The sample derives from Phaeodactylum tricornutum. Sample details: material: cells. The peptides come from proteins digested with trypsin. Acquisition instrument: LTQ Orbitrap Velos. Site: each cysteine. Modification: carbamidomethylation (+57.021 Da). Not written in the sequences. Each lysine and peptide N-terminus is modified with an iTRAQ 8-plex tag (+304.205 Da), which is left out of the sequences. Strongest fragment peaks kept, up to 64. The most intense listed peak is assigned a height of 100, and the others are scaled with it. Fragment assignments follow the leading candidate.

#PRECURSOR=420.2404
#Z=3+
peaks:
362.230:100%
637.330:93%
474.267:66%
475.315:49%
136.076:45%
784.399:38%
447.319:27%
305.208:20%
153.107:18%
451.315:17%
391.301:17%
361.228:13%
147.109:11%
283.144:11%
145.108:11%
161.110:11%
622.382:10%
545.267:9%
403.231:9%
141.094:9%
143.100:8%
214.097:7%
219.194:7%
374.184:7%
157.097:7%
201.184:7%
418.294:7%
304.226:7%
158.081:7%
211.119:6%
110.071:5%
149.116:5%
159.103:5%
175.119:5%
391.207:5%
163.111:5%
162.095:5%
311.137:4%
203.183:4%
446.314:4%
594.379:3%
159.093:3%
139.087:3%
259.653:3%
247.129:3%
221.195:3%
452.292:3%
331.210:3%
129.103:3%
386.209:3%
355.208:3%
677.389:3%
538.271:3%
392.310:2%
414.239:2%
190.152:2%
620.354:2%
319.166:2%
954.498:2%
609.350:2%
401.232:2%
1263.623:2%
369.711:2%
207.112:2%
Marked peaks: 247.129 is y2; 403.231 is y3; 474.267 is y4; 637.330 is y5; 319.166 is y5^2+; 784.399 is y6; 362.230 is b1; 475.315 is b2; 622.382 is b3; 386.209 is y3-NH3; 447.319 is a2; 414.239 is prec-H2O^3+; 283.144 is FY-CO internal; 311.137 is FY internal; 391.207 is YAR internal; 136.076 is Y immonium
Candidates:
1) GIFYARVE 0.98
PTMs: only the fixed ones
Molecular formula: C52[13C]7H91N14[15N]O15
Monoisotopic mass: 1257.7024 Da
Backbone bonds with an ion: 6 of 7
Residues whose order the peaks leave open: V7-E8